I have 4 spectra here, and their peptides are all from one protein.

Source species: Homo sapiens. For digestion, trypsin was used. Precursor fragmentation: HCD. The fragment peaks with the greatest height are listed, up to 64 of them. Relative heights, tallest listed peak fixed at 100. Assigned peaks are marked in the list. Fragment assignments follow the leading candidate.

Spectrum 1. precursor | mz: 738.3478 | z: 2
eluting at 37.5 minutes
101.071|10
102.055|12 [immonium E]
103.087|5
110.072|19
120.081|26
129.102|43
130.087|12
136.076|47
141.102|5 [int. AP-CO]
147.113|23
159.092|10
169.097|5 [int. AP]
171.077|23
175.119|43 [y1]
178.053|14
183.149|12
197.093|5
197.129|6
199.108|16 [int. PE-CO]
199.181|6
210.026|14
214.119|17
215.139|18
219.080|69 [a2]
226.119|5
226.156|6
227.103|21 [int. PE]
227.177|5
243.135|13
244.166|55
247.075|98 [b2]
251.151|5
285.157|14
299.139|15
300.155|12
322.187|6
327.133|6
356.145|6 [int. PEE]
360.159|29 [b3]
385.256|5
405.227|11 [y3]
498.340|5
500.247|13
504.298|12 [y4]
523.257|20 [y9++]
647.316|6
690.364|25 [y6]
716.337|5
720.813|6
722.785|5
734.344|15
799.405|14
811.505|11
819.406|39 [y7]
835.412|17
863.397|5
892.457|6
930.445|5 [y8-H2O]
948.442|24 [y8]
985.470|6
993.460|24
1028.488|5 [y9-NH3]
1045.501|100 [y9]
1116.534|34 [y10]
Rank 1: DMIAPEEGEVMVR
Certainty: confident, 99%
Alternatives: nothing close

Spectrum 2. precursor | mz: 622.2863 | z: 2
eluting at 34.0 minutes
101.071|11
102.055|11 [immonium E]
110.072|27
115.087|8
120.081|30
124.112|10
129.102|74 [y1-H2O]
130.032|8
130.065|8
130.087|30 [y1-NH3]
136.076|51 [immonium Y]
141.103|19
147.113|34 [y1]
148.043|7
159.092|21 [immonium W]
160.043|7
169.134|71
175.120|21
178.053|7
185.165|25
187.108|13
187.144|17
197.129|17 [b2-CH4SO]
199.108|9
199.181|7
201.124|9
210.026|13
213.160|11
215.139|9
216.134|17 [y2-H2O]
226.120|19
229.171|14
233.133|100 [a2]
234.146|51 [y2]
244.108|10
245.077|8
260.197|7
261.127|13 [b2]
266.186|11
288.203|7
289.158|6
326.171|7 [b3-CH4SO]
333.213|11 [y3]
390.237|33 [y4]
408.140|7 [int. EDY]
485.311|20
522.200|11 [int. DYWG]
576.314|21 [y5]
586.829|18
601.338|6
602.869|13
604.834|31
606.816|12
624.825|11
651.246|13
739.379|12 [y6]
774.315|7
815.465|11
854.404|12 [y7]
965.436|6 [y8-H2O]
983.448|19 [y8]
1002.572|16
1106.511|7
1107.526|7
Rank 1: M[+15.9949]IEDYWGVSK
Certainty: confident, 99%
Alternatives: nothing close

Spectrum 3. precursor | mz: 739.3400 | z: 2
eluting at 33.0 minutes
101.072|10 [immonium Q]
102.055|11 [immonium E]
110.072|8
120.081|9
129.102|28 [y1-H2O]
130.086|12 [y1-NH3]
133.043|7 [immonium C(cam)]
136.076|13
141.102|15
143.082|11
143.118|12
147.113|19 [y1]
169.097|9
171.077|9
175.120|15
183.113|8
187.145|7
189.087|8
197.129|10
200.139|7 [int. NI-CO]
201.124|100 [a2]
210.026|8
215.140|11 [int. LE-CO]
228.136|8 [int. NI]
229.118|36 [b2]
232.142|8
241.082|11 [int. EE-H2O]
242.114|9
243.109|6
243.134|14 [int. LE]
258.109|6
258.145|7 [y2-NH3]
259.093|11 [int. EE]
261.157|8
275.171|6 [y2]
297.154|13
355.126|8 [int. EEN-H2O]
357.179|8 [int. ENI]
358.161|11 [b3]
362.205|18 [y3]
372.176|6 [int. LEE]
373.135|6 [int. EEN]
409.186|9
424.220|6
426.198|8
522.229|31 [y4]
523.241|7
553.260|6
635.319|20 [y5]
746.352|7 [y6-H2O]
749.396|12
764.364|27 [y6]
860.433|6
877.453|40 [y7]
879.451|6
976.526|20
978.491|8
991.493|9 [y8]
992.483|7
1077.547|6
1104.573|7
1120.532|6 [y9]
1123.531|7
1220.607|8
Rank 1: DLEENIEIC[+57.0215]SQK
Certainty: fairly confident, 90%
Alternatives: nothing close

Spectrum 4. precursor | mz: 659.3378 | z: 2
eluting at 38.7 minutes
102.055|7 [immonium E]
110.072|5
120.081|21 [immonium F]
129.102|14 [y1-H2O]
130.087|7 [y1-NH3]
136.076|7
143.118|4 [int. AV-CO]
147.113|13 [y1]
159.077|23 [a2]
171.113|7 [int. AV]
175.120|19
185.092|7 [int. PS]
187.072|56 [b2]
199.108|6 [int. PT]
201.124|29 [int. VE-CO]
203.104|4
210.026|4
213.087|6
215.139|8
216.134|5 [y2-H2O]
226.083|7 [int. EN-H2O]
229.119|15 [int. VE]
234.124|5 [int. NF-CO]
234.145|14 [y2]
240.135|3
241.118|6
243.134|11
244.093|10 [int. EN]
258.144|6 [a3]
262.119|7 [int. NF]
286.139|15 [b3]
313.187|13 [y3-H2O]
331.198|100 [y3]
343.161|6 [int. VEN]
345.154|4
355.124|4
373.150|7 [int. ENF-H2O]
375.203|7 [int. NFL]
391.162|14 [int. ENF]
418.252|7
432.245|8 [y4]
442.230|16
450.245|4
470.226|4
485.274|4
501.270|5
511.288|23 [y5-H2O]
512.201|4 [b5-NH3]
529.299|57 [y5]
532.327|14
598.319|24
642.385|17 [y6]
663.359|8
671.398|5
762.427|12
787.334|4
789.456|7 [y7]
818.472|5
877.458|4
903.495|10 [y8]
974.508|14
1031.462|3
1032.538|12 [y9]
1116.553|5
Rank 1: DAVENFLPTPSK
Certainty: confident, 99%
Alternatives: nothing close

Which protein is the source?
Dynein axonemal heavy chain 3 (DNAH3, Q8TD57).